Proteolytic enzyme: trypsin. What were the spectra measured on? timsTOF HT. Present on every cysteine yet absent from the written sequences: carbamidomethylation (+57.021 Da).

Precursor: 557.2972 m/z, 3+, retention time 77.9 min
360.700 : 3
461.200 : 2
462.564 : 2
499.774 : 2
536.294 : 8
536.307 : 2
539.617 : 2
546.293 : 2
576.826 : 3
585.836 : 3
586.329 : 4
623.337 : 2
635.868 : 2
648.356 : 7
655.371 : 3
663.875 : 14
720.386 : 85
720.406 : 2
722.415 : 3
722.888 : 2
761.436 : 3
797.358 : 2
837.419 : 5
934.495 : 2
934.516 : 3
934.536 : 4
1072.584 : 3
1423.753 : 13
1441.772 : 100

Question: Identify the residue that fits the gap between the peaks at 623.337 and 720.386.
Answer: For a gap of 97.049, the match is proline (P), with residue mass 97.053.

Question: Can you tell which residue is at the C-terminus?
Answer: Lysine (K)

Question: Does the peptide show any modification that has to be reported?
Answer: No, none to report.

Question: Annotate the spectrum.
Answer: y5 (623.34), y6 (720.39), y6++ (360.70), y8 (934.52), y9++ (536.29), y10++ (585.84), y12++ (663.88), y13 (1441.77), b8 (837.42), y10-H2O++ (576.83), y12-NH3++ (655.37), y13-H2O (1423.75), internal PFSE (461.20)

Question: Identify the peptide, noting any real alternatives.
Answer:
* DLDGVVHTIPFSEIK 99%

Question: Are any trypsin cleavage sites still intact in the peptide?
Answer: None present.

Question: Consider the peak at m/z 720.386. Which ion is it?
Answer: m/z 720.386: y6, the last 6 residues (PFSEIK), charge 1+.

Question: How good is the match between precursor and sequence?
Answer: Referenced to the computed m/z of 557.2980, the error is -1.5 ppm.

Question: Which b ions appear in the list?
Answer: b8.